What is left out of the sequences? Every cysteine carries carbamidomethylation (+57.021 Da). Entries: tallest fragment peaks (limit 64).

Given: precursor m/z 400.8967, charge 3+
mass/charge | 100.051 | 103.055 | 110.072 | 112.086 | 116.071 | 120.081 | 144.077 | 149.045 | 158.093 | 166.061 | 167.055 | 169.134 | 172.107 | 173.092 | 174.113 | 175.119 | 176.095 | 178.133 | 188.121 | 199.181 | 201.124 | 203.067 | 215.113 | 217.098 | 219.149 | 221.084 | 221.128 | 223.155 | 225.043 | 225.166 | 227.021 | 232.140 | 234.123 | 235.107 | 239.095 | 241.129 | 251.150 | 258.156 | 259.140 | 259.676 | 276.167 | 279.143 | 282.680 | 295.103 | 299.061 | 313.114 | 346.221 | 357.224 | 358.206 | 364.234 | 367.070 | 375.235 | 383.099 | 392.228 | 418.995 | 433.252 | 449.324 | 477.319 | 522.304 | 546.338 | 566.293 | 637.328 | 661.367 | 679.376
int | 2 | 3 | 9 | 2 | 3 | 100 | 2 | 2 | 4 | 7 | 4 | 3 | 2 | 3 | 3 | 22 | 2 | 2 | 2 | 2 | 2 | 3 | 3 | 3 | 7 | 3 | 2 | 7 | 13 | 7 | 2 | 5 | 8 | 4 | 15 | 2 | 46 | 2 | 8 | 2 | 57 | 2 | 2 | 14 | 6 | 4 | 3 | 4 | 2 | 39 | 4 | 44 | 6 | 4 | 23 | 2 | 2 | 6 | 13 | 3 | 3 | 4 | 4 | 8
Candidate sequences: {"LHLLSDFVTR": "99%"}
Mods: none | Elemental formula: C55H89N15O15 | Mass error: +1.7 ppm | Share of listed intensity explained: 68% | From protein: AAA+ ATPase domain-containing protein (CHLRE_14g627576v5, A0A2K3CYE9) | Residues: 3393-3402 | Taxon: Chlamydomonas reinhardtii | Observed mass: 1199.668 Da | Order not fixed by the main ion series: L1-H2
Explained peaks: 110.072 is immonium H; 112.086 is immonium R-NH3; 120.081 is immonium F; 158.093 is y1-NH3; 175.119 is y1; 188.121 is y3 2+; 201.124 is int. LS; 203.067 is int. SD; 223.155 is a2; 251.150 is b2; 258.156 is y2-H2O; 259.140 is y2-NH3; 276.167 is y2; 282.680 is b5 2+; 346.221 is b3-H2O; 357.224 is y3-H2O; 358.206 is y3-NH3; 364.234 is b3; 375.235 is y3; 449.324 is a4; 477.319 is b4; 522.304 is y4; 546.338 is b5-H2O; 637.328 is y5; 661.367 is b6-H2O; 679.376 is b6

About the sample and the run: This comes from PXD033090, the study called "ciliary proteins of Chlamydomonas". Sample source (organism): Chlamydomonas reinhardtii. Cilia isolated by pH shock deciliation and sucrose gradient; RIPA lysis, acetone precipitation, reduction/alkylation, trypsin digestion in SDC; nano-LC C18 (EASY-nLC1200) on Q Exactive HF-X, DDA top 20 HCD; label-free quantification. Sample conditions: strain: 21gr (CC-1690, mt+); genotype: wild type; material: cilia. The digestion used trypsin. Dissociation method: HCD.